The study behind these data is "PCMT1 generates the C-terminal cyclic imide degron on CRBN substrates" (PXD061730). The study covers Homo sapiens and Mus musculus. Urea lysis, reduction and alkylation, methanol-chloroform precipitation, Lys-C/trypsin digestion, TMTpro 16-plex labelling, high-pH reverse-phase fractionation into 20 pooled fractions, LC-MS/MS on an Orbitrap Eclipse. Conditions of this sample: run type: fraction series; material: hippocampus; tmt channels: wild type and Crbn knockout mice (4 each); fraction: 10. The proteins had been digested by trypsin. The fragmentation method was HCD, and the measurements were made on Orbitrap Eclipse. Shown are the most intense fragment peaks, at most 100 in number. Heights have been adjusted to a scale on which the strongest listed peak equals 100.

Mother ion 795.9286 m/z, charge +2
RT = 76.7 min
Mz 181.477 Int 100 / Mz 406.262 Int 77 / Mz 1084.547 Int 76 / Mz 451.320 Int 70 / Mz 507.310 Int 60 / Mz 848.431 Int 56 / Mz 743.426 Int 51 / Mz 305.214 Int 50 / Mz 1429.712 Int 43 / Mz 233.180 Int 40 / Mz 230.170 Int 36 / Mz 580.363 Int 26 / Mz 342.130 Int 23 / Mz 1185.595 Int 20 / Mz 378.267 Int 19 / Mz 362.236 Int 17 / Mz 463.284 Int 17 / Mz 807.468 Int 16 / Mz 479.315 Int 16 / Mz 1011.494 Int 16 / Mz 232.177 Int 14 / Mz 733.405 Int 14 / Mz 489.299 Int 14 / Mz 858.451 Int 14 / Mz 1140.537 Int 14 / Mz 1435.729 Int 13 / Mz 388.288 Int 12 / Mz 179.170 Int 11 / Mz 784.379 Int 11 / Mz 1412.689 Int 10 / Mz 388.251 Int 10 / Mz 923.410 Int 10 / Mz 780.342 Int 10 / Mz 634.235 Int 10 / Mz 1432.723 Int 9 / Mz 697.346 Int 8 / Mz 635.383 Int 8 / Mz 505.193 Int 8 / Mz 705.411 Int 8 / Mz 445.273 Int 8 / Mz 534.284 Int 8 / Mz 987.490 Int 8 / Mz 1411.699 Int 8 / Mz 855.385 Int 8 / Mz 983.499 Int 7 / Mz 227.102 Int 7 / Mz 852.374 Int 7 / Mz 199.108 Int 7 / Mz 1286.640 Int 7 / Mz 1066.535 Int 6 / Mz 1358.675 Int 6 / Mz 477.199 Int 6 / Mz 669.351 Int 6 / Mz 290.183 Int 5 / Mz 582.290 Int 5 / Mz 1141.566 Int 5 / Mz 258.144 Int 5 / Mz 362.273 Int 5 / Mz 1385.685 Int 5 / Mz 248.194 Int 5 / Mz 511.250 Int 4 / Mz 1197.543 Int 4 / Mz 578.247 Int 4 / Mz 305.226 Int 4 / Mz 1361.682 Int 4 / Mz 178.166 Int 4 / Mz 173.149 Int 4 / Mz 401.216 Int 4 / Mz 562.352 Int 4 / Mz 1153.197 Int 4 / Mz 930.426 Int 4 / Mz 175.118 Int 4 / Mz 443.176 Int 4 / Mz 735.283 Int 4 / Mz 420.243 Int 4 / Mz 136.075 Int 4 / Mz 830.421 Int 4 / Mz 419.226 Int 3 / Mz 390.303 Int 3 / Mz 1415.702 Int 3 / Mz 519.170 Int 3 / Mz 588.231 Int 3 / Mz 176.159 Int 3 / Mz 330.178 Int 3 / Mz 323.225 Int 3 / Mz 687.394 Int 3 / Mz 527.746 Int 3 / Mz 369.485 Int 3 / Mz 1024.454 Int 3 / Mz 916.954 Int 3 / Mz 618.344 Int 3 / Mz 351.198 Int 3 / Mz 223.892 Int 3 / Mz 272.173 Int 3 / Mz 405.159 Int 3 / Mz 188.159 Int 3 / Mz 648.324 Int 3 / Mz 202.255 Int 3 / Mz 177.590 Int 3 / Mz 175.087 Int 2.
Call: [+304.2071]-TTPEDYEK[+304.2071]
Confidence in the match: 0.99
Modified residues: a TMTpro tag on the N-terminus and a TMTpro tag on K8
Mass error: -0.5 ppm
Explained intensity: 53%
Cleavages seen: 7 of 7
Protein: NmrA-like family domain-containing protein 1 (Nmral1, Q8K2T1)
Residues: 251-258
Protein's organism: Mus musculus
Measured neutral mass: 1589.843 Da
Residues the ladder does not order: none
Marked peaks: 136.075 = imm. Y | 199.108 = int. TP | 227.102 = int. PE | 305.214 = cleaved tag | 342.130 = int. PED | 378.267 = a1+ | 406.262 = b1+ | 443.176 = int. TPED | 451.320 = y1+ | 479.315 = a2+ | 489.299 = b2-H2O+ | 505.193 = int. PEDY | 507.310 = b2+ | 562.352 = y2-H2O+ | 580.363 = y2+ | 634.235 = int. PEDYE | 705.411 = a4+ | 733.405 = b4+ | 743.426 = y3+ | 830.421 = b5-H2O+ | 848.431 = b5+ | 858.451 = y4+ | 983.499 = a6+ | 987.490 = y5+ | 1011.494 = b6+ | 1066.535 = y6-H2O+ | 1084.547 = y6+ | 1140.537 = b7+ | 1185.595 = y7+